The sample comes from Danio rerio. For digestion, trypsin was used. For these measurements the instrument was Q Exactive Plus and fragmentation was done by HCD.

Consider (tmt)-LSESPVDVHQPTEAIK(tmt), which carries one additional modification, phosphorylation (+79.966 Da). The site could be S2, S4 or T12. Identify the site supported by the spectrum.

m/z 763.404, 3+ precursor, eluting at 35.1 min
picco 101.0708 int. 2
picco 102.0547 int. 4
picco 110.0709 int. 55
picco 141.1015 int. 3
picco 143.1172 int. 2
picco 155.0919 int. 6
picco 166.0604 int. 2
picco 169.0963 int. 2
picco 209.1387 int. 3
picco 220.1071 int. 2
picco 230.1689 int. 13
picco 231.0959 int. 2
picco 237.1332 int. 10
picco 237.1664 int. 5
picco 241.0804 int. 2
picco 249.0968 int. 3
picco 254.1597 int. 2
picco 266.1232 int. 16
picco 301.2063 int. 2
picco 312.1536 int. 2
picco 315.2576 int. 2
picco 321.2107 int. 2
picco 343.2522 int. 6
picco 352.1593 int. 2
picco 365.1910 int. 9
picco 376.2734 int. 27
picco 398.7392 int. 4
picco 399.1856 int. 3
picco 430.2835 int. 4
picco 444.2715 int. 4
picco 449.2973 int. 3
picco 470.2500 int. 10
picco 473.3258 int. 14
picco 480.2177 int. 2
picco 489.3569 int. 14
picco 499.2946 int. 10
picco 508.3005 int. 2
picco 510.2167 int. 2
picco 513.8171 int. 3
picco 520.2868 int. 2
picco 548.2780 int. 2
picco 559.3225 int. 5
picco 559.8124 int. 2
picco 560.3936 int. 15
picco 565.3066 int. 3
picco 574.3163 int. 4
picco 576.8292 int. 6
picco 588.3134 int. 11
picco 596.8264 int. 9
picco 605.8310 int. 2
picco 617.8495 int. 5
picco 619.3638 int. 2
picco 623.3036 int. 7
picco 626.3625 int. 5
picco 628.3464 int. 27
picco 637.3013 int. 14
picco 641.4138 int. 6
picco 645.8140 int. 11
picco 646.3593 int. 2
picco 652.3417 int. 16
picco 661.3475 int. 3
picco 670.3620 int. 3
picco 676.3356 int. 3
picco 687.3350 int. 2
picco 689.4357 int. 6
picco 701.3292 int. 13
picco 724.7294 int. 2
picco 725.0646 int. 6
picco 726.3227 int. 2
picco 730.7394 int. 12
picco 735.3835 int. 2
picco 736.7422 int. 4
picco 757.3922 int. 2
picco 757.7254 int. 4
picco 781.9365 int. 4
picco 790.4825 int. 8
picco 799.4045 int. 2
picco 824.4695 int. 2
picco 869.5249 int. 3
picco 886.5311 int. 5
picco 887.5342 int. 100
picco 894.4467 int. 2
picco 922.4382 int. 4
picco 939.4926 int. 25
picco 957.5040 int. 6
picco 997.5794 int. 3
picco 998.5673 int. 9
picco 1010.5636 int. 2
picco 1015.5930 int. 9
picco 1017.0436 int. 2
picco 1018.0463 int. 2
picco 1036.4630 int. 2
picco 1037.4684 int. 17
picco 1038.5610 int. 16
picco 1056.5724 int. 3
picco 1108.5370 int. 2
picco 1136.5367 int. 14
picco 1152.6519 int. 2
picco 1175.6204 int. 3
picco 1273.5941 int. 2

Result: site S4, (tmt)-LSES(ph)PVDVHQPTEAIK(tmt). The site that agrees with b2 at 430.2835 and b3 at 559.3225 is S4 and not S2. Modification at S4 explains b9++ at 637.3013, y6 at 887.5342 and b7 at 1037.4684; modification at T12 does not.

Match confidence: almost certain
Fragment matches: 376.2734: y1 | 489.3569: y2 | 560.3936: y3 | 689.4357: y4 | 790.4825: y5 | 887.5342: y6 | 444.2715: y6++ | 1015.5930: y7 | 508.3005: y7++ | 1152.6519: y8 | 576.8292: y8++ | 626.3625: y9++ | 781.9365: y12++ | 343.2522: b1 | 430.2835: b2 | 559.3225: b3 | 726.3227: b4 | 922.4382: b6 | 1037.4684: b7 | 1136.5367: b8 | 1273.5941: b9 | 637.3013: b9++ | 701.3292: b10++ | 869.5249: y6-H2O | 997.5794: y7-H2O | 998.5673: y7-NH3 | 499.2946: y7-H2O++ | 617.8495: y9-NH3++ | 628.3464: b4-H3PO4 | 824.4695: b6-H3PO4 | 939.4926: b7-H3PO4 | 1038.5610: b8-H3PO4 | 1175.6204: b9-H3PO4 | 588.3134: b9-H3PO4++ | 652.3417: b10-H3PO4++ | 315.2576: a1 | 894.4467: a6 | 1108.5370: a8 | 730.7394: p-H3PO4+++ | 757.3922: p-H2O+++ | 757.7254: p-NH3+++ | 209.1387: internal-VH-CO | 231.0959: internal-TE | 237.1332: internal-VH | 266.1232: internal-HQ | 312.1536: internal-PVD | 352.1593: internal-DVH | 365.1910: internal-VHQ | 399.1856: internal-PTEA | 480.2177: internal-DVHQ | 548.2780: internal-PVDVH | 676.3356: internal-PVDVHQ | 101.0708: immonium Q | 102.0547: immonium E | 110.0709: immonium H | 230.1689: whole tag